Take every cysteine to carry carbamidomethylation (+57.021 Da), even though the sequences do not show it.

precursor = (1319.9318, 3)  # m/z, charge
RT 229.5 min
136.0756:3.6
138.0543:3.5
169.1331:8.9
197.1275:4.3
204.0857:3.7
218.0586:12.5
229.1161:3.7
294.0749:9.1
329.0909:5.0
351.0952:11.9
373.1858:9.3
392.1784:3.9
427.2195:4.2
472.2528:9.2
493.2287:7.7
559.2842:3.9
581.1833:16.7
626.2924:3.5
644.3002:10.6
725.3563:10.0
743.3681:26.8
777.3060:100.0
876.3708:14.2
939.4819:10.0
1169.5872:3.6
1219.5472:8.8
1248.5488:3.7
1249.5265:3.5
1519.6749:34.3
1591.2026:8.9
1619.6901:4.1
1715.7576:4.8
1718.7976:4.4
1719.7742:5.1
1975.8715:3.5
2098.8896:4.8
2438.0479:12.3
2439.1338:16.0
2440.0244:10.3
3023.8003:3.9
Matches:
  VEYTPYEEGLHSVDVTYDGSPVPSSPFQVPVTEGCD via the M+1 peak, probability 90%
Modifications: only the fixed ones; Calculated monoisotopic mass: 3955.7622 Da; Protein: Filamin-A (FLNA, P21333); Species: Homo sapiens; Precursor neutral mass: 3956.774 Da (M+1 peak); Stretches of unproven order: V1-E2, P5-D14, T16-S20, P21-V22, P23-S25, P26-Q28, P30-V31, T32-E33, C35-D36
Ion assignments: y7 = 777.3060, y14 = 1519.6749, y5 = 581.1833, y8 = 876.3708, GC internal = 218.0586, b22 = 2438.0479, y3 = 351.0952, PSSPFQ internal = 644.3002, PFQ internal = 373.1858, PFQV internal = 472.2528, y2 = 294.0749, PV-28 internal = 169.1331, b22^2+ = 1219.5472, b4 = 493.2287, y16 = 1715.7576, b15 = 1718.7976, PV internal = 197.1275, PVTE internal = 427.2195, b14 = 1619.6901, b3 = 392.1784, y11 = 1248.5488, b2 = 229.1161, Imm-Y = 136.0756

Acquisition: Biological source: Homo sapiens. Experimental condition: fraction: 05. Fragmentation: HCD.